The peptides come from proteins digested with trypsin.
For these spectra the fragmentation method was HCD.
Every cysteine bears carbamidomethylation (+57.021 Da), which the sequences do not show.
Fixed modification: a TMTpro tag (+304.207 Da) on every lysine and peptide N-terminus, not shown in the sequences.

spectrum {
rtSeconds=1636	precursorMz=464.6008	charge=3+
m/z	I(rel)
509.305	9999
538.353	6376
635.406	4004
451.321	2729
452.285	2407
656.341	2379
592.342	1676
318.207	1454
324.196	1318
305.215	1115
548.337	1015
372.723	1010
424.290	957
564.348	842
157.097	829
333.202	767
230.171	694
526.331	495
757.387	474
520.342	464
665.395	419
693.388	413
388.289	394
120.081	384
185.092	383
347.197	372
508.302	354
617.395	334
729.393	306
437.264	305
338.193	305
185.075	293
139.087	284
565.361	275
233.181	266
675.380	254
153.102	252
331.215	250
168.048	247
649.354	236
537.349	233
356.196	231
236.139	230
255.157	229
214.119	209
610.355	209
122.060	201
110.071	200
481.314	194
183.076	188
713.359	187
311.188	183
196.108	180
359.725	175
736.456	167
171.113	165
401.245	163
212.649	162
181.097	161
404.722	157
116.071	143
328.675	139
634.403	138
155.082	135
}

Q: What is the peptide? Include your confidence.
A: FGM(+15.99)TPSK
Match confidence: 0.99
Runners-up: -

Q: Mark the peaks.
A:
imm. F 120.081
internal PS-CO 157.097
internal PS 185.092
whole tag 305.215
y3++ 318.207
y4-H2O++ 359.725
a1 424.290
y1 451.321
b1 452.285
a2 481.314
b2 509.305
y2-H2O 520.342
y2 538.353
b3-CH4SO 592.342
y3-H2O 617.395
y3 635.406
b3 656.341
b4-CH4SO 693.388
a4 729.393
y4 736.456
b4 757.387

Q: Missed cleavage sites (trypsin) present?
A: Zero.